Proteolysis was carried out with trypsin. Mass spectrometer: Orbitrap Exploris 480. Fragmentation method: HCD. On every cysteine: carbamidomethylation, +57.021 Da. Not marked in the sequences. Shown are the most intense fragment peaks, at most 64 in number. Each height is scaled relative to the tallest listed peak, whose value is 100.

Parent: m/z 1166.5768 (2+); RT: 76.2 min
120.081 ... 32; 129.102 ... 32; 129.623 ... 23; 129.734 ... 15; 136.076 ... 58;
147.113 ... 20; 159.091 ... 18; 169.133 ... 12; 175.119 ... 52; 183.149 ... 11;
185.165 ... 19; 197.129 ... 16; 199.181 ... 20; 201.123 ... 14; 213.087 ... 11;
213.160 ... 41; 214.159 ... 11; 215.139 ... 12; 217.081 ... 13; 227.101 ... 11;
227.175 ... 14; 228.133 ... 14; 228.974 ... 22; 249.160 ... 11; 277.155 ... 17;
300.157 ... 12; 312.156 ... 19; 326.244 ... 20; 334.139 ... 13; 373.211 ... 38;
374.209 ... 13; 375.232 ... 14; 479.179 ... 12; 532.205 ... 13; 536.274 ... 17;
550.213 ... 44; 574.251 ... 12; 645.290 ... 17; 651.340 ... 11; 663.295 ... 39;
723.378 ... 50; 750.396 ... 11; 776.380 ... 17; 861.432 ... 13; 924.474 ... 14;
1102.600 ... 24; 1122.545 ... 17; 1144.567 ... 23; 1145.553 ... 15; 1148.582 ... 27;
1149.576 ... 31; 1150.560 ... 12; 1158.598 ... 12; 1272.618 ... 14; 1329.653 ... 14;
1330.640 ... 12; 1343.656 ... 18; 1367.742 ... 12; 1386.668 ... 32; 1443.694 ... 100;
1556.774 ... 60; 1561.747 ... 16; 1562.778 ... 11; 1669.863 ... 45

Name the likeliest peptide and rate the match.
#1 TDFDAIILGGGGAGYTTAFELSR (99%)

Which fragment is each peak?
  120.081 imm(F)
  136.076 imm(Y)
  175.119 y1
  199.181 internal-II-28
  201.123 internal-LS
  217.081 b2
  227.175 internal-II
  228.133 internal-LGG
  300.157 internal-DAI
  334.139 internal-FDA
  375.232 y3
  479.179 b4
  532.205 b5-18
  550.213 b5
  645.290 b6-18
  651.340 y5
  663.295 b6
  776.380 b7
  924.474 y8
  1144.567 y10
  1272.618 y12
  1329.653 y13
  1386.668 y14
  1443.694 y15
  1556.774 y16
  1669.863 y17